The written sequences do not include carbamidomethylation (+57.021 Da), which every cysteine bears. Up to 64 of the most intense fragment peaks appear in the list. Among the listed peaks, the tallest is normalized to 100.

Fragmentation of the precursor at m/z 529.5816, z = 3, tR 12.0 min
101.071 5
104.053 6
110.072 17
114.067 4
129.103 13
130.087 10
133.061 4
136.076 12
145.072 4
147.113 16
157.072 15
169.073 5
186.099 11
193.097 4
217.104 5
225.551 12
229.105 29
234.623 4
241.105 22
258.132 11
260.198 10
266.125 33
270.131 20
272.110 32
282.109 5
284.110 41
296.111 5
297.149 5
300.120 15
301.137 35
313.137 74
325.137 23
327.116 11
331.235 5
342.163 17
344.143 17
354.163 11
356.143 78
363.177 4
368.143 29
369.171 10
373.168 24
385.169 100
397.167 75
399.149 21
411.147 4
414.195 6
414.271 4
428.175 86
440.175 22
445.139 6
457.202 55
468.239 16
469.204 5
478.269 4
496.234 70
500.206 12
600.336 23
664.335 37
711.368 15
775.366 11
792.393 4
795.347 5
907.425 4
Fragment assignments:
* 147.113 = y1 +K
* 260.198 = y2 +L
* 331.235 = y3 +A
* 478.269 = y4 +M[+15.9949]
* 664.335 = y6 +GE
* 792.393 = y7 +Q
* 907.425 = y8 +D
* 266.125 = b3 +AGH
* 397.167 = b4 +M
* 496.234 = b5 +V
* 297.149 = b6++ +P
* 795.347 = b8 +SD
* 129.103 = y1-H2O
* 130.087 = y1-NH3
* 414.271 = y4-CH4SO
* 600.336 = y6-CH4SO
* 775.366 = y7-NH3
* 101.071 = a2
* 369.171 = a4
* 468.239 = a5
* 282.109 = PSD-H2O internal
* 300.120 = PSD internal
* 428.175 = PSDQ internal
* 104.053 = M immonium
* 110.072 = H immonium
Match: AGHMVPSDQGEM[+15.9949]ALK
Confidence: 0.99
Mods: oxidation on M12; Chemical formula: C65H107N19O23S2; Precursor error: +0.1 ppm; Matched intensity: 38%; Bonds covered: 11 of 14; Taxon: Mus musculus; Stretches of unproven order: A1-H3, G10-E11

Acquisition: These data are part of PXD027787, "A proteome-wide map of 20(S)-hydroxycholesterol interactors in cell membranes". The sample was prepared from Mus musculus. Experimental condition: strain: NIH3T3; material: cell lysate; extract: biotinylated 20(S)-hydroxycholesterol probe pulldown. Protein digestion was performed with trypsin. Spectra were acquired by HCD fragmentation.